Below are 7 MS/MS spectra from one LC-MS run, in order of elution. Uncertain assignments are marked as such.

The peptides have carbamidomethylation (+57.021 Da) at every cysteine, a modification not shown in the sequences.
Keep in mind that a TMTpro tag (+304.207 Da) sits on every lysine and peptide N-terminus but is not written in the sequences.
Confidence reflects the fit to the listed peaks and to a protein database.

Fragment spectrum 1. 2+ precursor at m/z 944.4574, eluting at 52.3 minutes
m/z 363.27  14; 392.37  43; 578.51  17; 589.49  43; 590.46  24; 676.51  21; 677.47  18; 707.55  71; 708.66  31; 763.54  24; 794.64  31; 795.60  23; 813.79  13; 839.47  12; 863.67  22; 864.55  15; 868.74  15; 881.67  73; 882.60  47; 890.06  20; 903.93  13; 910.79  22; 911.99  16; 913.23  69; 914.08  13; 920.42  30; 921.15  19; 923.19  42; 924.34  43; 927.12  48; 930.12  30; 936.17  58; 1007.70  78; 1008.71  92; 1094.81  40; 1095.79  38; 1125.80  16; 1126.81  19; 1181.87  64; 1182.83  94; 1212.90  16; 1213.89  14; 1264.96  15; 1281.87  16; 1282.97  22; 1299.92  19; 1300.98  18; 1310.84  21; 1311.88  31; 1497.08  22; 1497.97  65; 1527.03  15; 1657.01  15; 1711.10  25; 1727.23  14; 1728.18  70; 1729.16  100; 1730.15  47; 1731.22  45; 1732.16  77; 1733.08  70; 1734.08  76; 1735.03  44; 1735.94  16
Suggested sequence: SWESSPFSSPETSR (99%)
Monoisotopic mass: 1886.8971 Da
Peak assignments: 363.27 = y3; 392.37 = b1; 578.51 = b2; 589.49 = y5; 676.51 = y6; 707.55 = b3; 708.66 = b3+i; 763.54 = y7; 794.64 = b4; 863.67 = b5-H2O; 864.55 = b5-H2O+i; 881.67 = b5; 882.60 = b5+i; 910.79 = y8; 1007.70 = y9; 1094.81 = y10; 1125.80 = b7; 1181.87 = y11; 1212.90 = b8; 1213.89 = b8+i; 1281.87 = b9-H2O; 1299.92 = b9; 1300.98 = b9+i; 1310.84 = y12

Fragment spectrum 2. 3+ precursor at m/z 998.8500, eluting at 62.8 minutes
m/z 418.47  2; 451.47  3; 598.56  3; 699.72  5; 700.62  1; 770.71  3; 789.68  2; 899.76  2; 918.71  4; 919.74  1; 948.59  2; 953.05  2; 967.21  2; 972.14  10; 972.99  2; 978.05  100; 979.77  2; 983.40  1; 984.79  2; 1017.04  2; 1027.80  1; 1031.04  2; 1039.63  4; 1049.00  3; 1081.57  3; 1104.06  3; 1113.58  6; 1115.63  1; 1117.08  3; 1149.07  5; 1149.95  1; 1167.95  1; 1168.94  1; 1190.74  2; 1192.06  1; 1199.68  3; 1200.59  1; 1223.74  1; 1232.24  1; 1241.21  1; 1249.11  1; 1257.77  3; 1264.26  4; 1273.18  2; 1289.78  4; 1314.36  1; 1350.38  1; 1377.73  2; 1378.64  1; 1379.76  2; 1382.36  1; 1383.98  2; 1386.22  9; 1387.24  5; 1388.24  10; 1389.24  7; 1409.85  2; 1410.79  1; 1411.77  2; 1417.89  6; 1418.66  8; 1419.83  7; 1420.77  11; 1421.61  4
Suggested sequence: INQEEQRPVQMM(ox)YQEATFK (45%) / INQEEQRPVQM(ox)MYQEATFK (45%)
Peak assignments (top candidate): 451.47 = y1; 598.56 = y2; 699.72 = y3; 700.62 = y3+i; 770.71 = y4; 899.76 = y5; 918.71 = b5; 919.74 = b5+i; 1049.00 = b14(2+); 1190.74 = y7

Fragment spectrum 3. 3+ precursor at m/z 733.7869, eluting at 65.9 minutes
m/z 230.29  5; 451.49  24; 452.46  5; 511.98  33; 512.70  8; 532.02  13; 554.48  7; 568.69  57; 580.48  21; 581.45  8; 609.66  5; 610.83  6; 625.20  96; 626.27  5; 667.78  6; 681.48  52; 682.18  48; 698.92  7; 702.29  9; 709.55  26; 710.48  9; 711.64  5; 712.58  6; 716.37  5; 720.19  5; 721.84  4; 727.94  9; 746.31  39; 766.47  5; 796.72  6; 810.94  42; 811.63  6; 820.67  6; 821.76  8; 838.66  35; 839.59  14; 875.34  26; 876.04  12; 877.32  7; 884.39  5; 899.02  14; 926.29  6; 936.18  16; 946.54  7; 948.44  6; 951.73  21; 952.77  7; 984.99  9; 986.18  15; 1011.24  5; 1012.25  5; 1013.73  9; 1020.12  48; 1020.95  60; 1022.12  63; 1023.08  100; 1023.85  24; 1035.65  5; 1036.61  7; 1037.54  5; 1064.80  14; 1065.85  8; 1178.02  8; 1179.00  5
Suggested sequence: VKGEILLEEEK (99%)
Monoisotopic mass: 2198.3344 Da
Peak assignments: 451.49 = y1; 452.46 = y1+i; 511.98 = b4(2+); 568.69 = b5(2+); 580.48 = y2; 581.45 = y2+i; 625.20 = b6(2+); 681.48 = b7(2+); 709.55 = y3; 710.48 = y3+i; 727.94 = precursor-H2O(3+); 746.31 = b8(2+); 810.94 = b9(2+); 820.67 = y4-H2O; 838.66 = y4; 839.59 = y4+i; 875.34 = b10(2+); 899.02 = y10(2+); 951.73 = y5; 952.77 = y5+i; 1064.80 = y6; 1065.85 = y6+i

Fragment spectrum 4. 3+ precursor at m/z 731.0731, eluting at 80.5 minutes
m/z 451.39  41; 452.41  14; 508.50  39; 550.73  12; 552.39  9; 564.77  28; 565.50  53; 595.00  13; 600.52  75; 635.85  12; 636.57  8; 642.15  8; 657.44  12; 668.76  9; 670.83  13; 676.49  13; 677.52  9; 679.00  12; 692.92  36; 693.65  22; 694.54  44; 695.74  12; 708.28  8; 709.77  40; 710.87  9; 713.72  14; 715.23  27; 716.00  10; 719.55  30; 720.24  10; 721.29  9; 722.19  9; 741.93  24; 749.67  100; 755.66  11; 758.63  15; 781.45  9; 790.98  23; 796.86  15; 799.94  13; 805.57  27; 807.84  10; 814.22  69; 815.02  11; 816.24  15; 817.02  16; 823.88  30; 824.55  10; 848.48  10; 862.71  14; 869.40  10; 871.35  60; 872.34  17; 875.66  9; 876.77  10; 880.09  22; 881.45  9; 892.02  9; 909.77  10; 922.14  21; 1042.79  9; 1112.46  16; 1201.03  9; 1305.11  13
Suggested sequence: HMEALEIAANLENK (99%)
Monoisotopic mass: 2190.1964 Da
Peak assignments: 451.39 = y1; 452.41 = y1+i; 508.50 = b6(2+); 565.50 = y2; 600.52 = b8(2+); 635.85 = b9(2+); 676.49 = y3-H2O; 692.92 = b10(2+); 694.54 = y3; 695.74 = y3+i; 709.77 = y10(2+); 749.67 = b11(2+); 814.22 = b12(2+); 871.35 = b13(2+); 875.66 = y13(2+)

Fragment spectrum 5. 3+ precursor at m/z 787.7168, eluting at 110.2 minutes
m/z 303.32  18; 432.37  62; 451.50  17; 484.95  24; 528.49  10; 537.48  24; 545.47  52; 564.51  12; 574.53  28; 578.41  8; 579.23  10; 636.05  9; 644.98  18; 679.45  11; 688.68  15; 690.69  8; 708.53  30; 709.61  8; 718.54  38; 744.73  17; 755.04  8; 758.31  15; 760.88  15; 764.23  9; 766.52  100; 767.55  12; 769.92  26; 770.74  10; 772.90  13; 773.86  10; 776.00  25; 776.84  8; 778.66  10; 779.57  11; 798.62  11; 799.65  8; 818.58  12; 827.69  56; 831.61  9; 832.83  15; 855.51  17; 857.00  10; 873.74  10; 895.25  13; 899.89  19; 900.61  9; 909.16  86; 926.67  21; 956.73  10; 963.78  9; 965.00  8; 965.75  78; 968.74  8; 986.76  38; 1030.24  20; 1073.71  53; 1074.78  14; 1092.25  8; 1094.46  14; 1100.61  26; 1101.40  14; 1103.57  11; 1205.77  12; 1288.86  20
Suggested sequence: GPDPDSLSSQFM(ox)AYIEQR (99%)
Monoisotopic mass: 2360.1279 Da
Peak assignments: 303.32 = y2; 432.37 = y3; 537.48 = y8(2+) or b8(2+); 545.47 = y4; 574.53 = b3; 636.05 = b10-H2O(2+) or y10-H2O(2+); 644.98 = y10(2+) or b10(2+); 688.68 = y11(2+); 708.53 = y5; 709.61 = y5+i; 718.54 = b11(2+); 779.57 = y6; 818.58 = b13-H2O(2+); 827.69 = b13(2+); 873.74 = b6; 909.16 = b14(2+); 926.67 = y7; 956.73 = b15-H2O(2+); 965.75 = b15(2+); 986.76 = b7; 1030.24 = b16(2+); 1073.71 = y8 or b8; 1094.46 = b17(2+); 1288.86 = b10 or y10

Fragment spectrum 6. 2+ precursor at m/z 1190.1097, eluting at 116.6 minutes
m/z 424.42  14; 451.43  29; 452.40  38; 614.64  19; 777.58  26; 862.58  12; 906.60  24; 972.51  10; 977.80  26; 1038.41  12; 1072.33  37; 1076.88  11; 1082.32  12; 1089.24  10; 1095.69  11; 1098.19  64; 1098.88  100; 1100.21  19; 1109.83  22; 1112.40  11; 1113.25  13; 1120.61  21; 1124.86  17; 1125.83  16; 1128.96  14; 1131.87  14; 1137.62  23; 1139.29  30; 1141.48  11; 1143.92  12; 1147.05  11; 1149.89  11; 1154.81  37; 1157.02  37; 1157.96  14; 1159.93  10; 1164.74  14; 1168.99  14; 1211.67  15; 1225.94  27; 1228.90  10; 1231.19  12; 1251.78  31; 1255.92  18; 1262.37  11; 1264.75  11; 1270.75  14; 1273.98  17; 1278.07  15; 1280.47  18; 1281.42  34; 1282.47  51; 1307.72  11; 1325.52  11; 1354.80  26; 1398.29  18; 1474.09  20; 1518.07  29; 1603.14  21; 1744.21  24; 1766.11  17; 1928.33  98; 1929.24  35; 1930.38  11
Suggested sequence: FPSPEYETFAEYYK (99%)
Monoisotopic mass: 2378.1968 Da
Peak assignments: 424.42 = a1; 451.43 = y1; 452.40 = b1; 614.64 = y2; 777.58 = y3; 862.58 = b5; 906.60 = y4; 977.80 = y5; 1124.86 = y6; 1154.81 = b7; 1225.94 = y7; 1255.92 = b8; 1354.80 = y8; 1474.09 = b10; 1518.07 = y9; 1603.14 = b11; 1744.21 = y11; 1766.11 = b12; 1928.33 = y13

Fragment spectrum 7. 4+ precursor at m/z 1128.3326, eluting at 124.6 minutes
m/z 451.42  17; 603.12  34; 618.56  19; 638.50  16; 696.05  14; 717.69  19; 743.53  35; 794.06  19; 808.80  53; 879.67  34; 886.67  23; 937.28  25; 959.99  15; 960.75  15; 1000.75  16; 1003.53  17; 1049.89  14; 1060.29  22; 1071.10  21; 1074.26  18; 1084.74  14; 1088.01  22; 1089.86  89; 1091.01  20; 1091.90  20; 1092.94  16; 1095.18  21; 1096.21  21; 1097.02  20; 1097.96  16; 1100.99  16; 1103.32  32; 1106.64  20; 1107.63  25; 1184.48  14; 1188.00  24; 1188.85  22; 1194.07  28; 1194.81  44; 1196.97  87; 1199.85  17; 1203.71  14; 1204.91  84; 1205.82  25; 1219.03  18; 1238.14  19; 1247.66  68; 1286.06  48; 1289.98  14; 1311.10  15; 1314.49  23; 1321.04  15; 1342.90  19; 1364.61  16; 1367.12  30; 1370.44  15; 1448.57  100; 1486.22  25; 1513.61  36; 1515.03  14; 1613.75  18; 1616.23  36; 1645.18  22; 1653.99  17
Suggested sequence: TLVVQDEPVGGDTPASFTPYSTATGQTPLAPEVGGAENK (99%)
Monoisotopic mass: 4509.3048 Da
Peak assignments: 451.42 = y1; 603.12 = y9(2+); 618.56 = b3; 717.69 = b4; 743.53 = y12(2+); 808.80 = b13(2+); 879.67 = y6; 886.67 = y15(2+); 937.28 = y16(2+); 1089.86 = b7; 1091.01 = b7+i; 1107.63 = y8; 1188.00 = y21-H2O(2+) or y9-NH3; 1196.97 = y21(2+); 1204.91 = y9; 1205.82 = y9+i; 1286.06 = b9; 1311.10 = b23-H2O(2+); 1321.04 = y23(2+); 1342.90 = b10; 1364.61 = y24(2+); 1370.44 = b24(2+); 1448.57 = y26(2+); 1486.22 = y12; 1513.61 = b27(2+); 1515.03 = b12; 1613.75 = y30(2+); 1616.23 = b13; 1645.18 = b30-H2O(2+); 1653.99 = b30(2+) or y31-H2O(2+)

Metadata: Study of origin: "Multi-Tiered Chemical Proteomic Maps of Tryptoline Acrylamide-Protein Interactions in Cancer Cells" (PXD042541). Species of origin: Homo sapiens. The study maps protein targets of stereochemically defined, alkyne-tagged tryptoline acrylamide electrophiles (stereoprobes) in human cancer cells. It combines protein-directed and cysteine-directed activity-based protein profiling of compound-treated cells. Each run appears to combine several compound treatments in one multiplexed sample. Human cancer cells treated with alkynylated stereoprobes; labelled proteins enriched and analysed by multiplexed chemoproteomic LC-MS/MS on Orbitrap Fusion/Eclipse. The sample: strain: Ramos; material: cells. Enzyme used for proteolysis: trypsin. Fragmentation | CID. Fragment masses are of low resolution, good to about 0.5 m/z.